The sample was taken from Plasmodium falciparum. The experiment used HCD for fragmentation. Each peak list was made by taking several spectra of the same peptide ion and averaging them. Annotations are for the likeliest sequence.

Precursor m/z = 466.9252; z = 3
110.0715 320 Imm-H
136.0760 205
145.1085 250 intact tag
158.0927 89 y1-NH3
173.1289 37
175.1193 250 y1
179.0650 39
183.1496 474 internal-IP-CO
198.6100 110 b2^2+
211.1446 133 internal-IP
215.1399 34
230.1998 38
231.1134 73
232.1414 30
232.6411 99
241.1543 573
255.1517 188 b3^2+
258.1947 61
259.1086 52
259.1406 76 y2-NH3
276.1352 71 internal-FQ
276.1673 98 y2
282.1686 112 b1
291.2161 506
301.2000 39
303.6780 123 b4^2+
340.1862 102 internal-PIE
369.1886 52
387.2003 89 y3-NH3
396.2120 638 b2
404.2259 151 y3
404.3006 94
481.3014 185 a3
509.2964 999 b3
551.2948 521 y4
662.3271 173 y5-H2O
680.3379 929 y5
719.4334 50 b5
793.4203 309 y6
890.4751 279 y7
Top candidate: [iTRAQ4plex]-HNIPIEFQTR, 99%
Modified residues: an iTRAQ 4-plex tag on the N-terminus
Molecular formula: C60[13C]3H99N18[15N]O17
Residues the ladder does not order: none